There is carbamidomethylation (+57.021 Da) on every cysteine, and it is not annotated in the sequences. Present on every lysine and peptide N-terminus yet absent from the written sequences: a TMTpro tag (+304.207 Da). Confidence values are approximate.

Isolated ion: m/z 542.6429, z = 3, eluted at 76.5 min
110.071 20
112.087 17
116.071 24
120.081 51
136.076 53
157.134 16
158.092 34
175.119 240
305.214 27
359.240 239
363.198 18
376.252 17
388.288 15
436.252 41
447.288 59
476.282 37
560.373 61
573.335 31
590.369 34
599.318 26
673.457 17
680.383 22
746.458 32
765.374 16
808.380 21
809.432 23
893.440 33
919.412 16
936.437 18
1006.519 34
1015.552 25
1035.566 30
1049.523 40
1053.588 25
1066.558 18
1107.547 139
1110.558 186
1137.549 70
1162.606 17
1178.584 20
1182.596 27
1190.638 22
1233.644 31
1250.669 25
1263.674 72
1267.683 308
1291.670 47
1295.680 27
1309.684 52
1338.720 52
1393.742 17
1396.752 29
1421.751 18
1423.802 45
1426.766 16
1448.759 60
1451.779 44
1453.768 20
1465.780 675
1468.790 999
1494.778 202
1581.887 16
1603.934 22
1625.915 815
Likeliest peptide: AAILQTEVDALR and a sodium ion in place of a proton (+21.982 Da), position not fixed by the fragments
How sure: fairly high, 90%
Precursor neutral mass: 1624.907 Da
Assignments: 112.09 Imm-R-NH3 | 158.09 y1-NH3 | 175.12 y1 | 305.21 tag ion | 359.24 y3 | 376.25 b1 | 447.29 b2 | 560.37 b3 | 573.34 y5 | 673.46 b4 | 808.38 y7-NH3 | 936.44 y8-NH3 | 1049.52 y9-NH3 | 1053.59 b7 | 1066.56 y9 | 1162.61 y10-NH3 | 1233.64 y11-NH3 | 1250.67 y11 | 1267.68 b9 | 1338.72 b10 | 1625.92 precursor

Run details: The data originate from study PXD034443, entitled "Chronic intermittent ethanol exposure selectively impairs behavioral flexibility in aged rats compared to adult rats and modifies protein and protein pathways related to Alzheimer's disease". The sample under study is from Rattus norvegicus. Recorded for this sample: material: hippocampus; time: aged (70 weeks old at start); tmt mix: ethanol gavage and water gavage rats; fraction: 1. For digestion, trypsin was used. Acquisition was done on Q Exactive HF.